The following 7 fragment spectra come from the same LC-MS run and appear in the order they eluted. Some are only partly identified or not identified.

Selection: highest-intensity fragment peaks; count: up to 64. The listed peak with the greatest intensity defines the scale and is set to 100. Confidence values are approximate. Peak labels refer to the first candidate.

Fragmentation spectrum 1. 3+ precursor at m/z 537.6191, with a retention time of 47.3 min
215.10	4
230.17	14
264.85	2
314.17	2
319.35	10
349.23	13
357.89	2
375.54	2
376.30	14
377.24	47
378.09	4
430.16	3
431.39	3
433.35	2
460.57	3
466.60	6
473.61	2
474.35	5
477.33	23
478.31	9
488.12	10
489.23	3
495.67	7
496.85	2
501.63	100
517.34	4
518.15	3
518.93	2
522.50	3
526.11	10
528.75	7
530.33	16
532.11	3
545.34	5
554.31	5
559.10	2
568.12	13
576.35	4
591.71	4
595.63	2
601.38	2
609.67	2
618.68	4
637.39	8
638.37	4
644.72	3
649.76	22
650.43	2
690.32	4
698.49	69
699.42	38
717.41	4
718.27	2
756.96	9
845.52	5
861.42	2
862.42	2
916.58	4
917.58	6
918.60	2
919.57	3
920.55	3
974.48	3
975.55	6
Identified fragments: y1 +K(+229.16) at 376.30, y2 +T at 477.33, y3 +C(+57.02) at 637.39, y3 2+ at 319.35, y8 2+ at 649.76, y9 2+ +V at 698.49, b2 +VD at 215.10, b3 +V at 314.17, b7 at 861.42, b8 +L at 974.48, b8 2+ at 488.12, b9 2+ +C(+57.02) at 568.12, y2 13C at 478.31, y3 13C at 638.37
Interpretation: VDVFREDLC(+57.02)TK(+229.16), 99%
Calculated mass: 1609.8337 Da | Organism: Homo sapiens | Measured neutral mass: 1609.835 Da

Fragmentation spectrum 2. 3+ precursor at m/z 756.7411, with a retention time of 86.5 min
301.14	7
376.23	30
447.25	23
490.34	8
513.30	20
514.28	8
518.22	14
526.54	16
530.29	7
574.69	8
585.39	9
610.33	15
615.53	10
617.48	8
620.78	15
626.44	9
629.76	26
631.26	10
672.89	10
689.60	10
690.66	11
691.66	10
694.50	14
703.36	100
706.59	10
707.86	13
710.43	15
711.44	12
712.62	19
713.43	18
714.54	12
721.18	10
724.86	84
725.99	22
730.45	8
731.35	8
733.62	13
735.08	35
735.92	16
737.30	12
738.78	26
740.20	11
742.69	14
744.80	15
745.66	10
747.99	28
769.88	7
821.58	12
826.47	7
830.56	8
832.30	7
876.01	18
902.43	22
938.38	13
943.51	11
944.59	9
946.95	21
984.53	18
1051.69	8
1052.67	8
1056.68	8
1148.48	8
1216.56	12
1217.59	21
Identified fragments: y1 +K(+229.16) at 376.23, y2 +H at 513.30, y3 +L at 626.44, y7 at 1051.69, y7 2+ at 526.54, b1 +(+229.16)-A at 301.14, b5 at 710.43, b8 +C(+57.02)EG at 1056.68, b9 +C(+57.02) at 1216.56, b13 2+ at 821.58, b15 2+ +LH at 946.95, y2 13C at 514.28
Interpretation: (+229.16)-APAQLC(+57.02)EGC(+57.02)PLQSLHK(+229.16) at M+1, 98%
Calculated mass: 2266.1968 Da | Organism: Homo sapiens | Measured neutral mass: 2267.201 Da (M+1 peak)

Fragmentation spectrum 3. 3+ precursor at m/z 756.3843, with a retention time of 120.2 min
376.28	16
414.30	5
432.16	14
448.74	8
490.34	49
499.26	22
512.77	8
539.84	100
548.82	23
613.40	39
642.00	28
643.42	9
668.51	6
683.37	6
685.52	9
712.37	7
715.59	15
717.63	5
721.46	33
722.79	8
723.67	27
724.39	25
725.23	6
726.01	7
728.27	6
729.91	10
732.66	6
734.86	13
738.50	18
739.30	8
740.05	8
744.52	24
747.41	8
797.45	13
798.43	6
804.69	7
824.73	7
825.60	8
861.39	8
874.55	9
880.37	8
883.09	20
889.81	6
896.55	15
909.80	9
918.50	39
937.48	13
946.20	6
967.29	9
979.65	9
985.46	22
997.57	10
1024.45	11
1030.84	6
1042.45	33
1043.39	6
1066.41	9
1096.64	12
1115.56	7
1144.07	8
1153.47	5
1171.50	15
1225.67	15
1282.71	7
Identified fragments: y4 at 432.16, y9 at 985.46, y10 +G at 1042.45, y11 +E at 1171.50, b4 at 668.51, b5 +E at 797.45, b6 +V at 896.55, b7 +T at 997.57, b8 +V at 1096.64, b8 2+ at 548.82, b9 +E at 1225.67, b9 2+ at 613.40, b10 +G at 1282.71, b10 2+ at 642.00, b12 2+ +PN at 747.41, b14 2+ +NN at 861.39, b15 2+ +N at 918.50, b16 2+ +P at 967.29, y10-H2O at 1024.45, y10-H2O 2+ at 512.77, y11-H2O at 1153.47, b7-H2O at 979.65, b12-H2O 2+ at 738.50, b5 13C at 798.43, y10 13C at 1043.39
Interpretation: (+229.16)-VPEIEVTVEGPNNNNPQTS, 90%
Calculated mass: 2266.1280 Da | Organism: Homo sapiens | Measured neutral mass: 2266.131 Da

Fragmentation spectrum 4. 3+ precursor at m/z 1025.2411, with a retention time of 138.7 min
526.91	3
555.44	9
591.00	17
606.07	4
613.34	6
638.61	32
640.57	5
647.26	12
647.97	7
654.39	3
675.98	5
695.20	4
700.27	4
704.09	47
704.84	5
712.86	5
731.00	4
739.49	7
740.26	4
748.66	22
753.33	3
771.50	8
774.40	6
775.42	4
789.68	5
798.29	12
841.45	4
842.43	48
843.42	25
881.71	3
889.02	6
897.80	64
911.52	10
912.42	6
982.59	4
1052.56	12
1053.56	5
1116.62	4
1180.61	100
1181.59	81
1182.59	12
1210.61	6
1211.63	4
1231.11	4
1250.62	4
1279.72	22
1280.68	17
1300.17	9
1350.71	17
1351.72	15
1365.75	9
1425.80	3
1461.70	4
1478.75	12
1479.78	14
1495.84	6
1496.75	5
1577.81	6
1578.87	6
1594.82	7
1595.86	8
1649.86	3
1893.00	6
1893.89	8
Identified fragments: y7 at 774.40, y8 +H at 911.52, y11 +PTA at 1180.61, y11 2+ at 591.00, y12 +V at 1279.72, y12 2+ at 640.57, y13 +A at 1350.71, y13 2+ at 675.98, y14 +Q at 1478.75, y15 +V at 1577.81, y17 2+ +LA at 881.71, y22 2+ at 1116.62, y25 2+ +SAA at 1231.11, y28 2+ +PTA at 1365.75, b4 at 613.34, b5 +S at 700.27, b6 +A at 771.50, b7 +A at 842.43, b9 +PL at 1052.56, b10 2+ +G at 555.44, b11 +T at 1210.61, b14 +TLA at 1495.84, b14 2+ at 748.66, b15 +V at 1594.82, b15 2+ at 798.29, b17 2+ +QA at 897.80, b18 +V at 1893.00, b25 2+ at 1300.17, y14-H2O 2+ at 731.00, b6-H2O at 753.33, b14-H2O 2+ at 739.49, y7 13C at 775.42, b7 13C at 843.42, y8 13C at 912.42, b9 13C at 1053.56, y11 13C at 1181.59, b11 13C at 1211.63, y12 13C at 1280.68, y13 13C at 1351.72, y14 13C at 1479.78, b14 13C at 1496.75, y15 13C at 1578.87, b15 13C at 1595.86, b18 13C at 1893.89
Interpretation: (+229.16)-NPTASAAPLGTTLAVQAVPTAHSIVQATR at M+1, 55%; else (+229.16)-NPTASAAPLGTTLAVQ(+0.98)AVPTAHSIVQATR, 40%
Either deamidation, or the instrument picked a heavier isotope.
Organism: Homo sapiens | Measured neutral mass: 3072.701 Da (M+1 peak)

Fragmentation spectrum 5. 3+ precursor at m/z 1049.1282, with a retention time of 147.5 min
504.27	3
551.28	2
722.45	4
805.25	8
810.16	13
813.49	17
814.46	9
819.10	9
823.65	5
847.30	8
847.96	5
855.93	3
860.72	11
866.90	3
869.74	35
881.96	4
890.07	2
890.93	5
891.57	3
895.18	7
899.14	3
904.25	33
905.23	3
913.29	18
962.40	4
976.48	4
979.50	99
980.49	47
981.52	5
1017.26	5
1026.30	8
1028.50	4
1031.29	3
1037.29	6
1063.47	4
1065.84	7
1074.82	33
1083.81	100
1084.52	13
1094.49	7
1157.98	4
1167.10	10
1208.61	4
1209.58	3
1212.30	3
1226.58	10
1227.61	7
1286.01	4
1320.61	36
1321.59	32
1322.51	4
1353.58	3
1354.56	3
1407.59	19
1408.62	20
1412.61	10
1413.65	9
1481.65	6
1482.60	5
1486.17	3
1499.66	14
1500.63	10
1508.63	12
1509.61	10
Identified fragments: y4 at 504.27, y6 +FA at 722.45, y8 +PC(+57.02) at 979.50, y9 +D at 1094.49, y11 +PE at 1320.61, y12 +S at 1407.59, y13 +T at 1508.63, y15 2+ +SH at 866.90, b3 +(+229.16)-SFS at 551.28, b5 +FD at 813.49, b6 +Y at 976.48, b7 +S at 1063.47, b8 +Y at 1226.58, b9 +W at 1412.61, b10 +S at 1499.66, b11 2+ +H at 819.10, b12 2+ +T at 869.74, b13 2+ +S at 913.29, b15 2+ +PE at 1026.30, b16 2+ +D at 1083.81, y8-NH3 at 962.40, b8-H2O at 1208.61, b10-H2O at 1481.65, b5 13C at 814.46, y8 13C at 980.49, b8-H2O 13C at 1209.58, b8 13C at 1227.61, y11 13C at 1321.59, y12 13C at 1408.62, b9 13C at 1413.65, b10-H2O 13C at 1482.60, b10 13C at 1500.63, y13 13C at 1509.61
Interpretation: (+229.16)-SFSFDYSYWSHTSPEDPC(+57.02)FASQNR at M+1, 99%
Calculated mass: 3143.3559 Da | Organism: Homo sapiens | Measured neutral mass: 3144.363 Da (M+1 peak)

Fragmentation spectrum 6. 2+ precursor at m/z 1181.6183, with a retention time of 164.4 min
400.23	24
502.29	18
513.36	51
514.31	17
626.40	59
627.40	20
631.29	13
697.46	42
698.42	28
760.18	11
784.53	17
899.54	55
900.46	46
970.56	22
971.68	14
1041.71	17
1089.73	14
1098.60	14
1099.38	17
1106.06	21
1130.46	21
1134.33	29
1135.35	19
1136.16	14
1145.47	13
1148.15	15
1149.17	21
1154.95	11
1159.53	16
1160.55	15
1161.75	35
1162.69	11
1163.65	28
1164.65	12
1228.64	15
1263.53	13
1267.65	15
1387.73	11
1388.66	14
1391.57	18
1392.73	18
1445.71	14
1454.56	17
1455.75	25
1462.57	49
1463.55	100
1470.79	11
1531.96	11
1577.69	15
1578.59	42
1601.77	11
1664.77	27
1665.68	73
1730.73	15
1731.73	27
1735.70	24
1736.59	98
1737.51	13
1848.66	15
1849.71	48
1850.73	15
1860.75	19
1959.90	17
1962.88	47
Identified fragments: y4 at 502.29, y5 +E at 631.29, y10 at 1263.53, y11 +Q at 1391.57, y12 +A at 1462.57, y13 +D at 1577.69, y14 +S at 1664.77, y15 +A at 1735.70, b2 +(+229.16)-AV at 400.23, b3 +L at 513.36, b4 +L at 626.40, b5 +A at 697.46, b6 +S at 784.53, b7 +D at 899.54, b8 +A at 970.56, b9 +Q at 1098.60, b11 +EC(+57.02) at 1387.73, b13 +TL at 1601.77, b14 +E at 1730.73, y12-NH3 at 1445.71, b12-H2O at 1470.79, b3 13C at 514.31, b4 13C at 627.40, b8 13C at 971.68, y11 13C at 1392.73
Interpretation: (+229.16)-AVLLASDAQEC(+57.02)TLEEVVER at M+1, 95%
Calculated mass: 2360.2096 Da | Organism: Homo sapiens | Measured neutral mass: 2361.222 Da (M+1 peak)

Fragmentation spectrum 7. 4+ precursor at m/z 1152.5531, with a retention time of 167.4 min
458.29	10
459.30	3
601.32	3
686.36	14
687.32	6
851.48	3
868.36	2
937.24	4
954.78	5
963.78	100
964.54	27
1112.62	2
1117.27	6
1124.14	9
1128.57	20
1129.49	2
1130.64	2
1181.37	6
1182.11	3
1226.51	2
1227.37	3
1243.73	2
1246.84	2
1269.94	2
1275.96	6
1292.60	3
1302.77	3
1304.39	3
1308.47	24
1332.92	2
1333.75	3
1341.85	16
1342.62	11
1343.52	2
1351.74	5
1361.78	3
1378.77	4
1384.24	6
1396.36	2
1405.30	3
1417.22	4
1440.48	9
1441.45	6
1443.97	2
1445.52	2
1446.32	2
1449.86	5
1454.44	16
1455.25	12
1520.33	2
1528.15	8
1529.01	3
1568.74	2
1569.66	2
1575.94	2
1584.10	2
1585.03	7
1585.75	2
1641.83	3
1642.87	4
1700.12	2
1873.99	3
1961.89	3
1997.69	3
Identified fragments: y4 at 458.29, y6 +PM at 686.36, y12 at 1440.48, y19 2+ at 1124.14, y23 2+ at 1341.85, y24 2+ +K(+229.16) at 1520.33, b3 +(+229.16)-QNE at 601.32, b6 +PGL at 868.36, b9 +QTE at 1226.51, b12 +DVQ at 1568.74, b13 2+ +K(+229.16) at 963.78, b16 2+ +PPL at 1117.27, b17 2+ +Q at 1181.37, b18 2+ +M at 1246.84, b22 2+ at 1454.44, b23 2+ +F at 1528.15, b25 2+ +LD at 1641.83, y10-H3PO4 at 1112.62, y11-NH3 at 1308.47, y23-H3PO4 2+ at 1292.60, y4 13C at 459.30, y6 13C at 687.32, y12 13C at 1441.45, b12 13C at 1569.66
Interpretation: (+229.16)-QNEPGLQTEDVQK(+229.16)PPLQMDNSVFLDDDS(+79.97)NQPMPVSR, 70%; else (+229.16)-QNEPGLQTEDVQK(+229.16)PPLQMDNS(+79.97)VFLDDDSNQPMPVSR, 20%
Same sequence; the site is what is uncertain.
Organism: Homo sapiens | Measured neutral mass: 4606.183 Da

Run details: Sampled organism(s): Homo sapiens. Sample details: run type: fraction series; strain: Jurkat; material: cells; health: T-cell acute lymphoblastic leukemia cell line; time: 4 hours; tmt channels: vehicle (DMSO) x3, ALV1 1 µM, ALV2 1 µM; fraction: 3. Cleaved with trypsin. MS2 spectra: CID, acquired on Orbitrap Fusion Lumos. Fragments were measured at unit resolution, so match them within 0.5 m/z.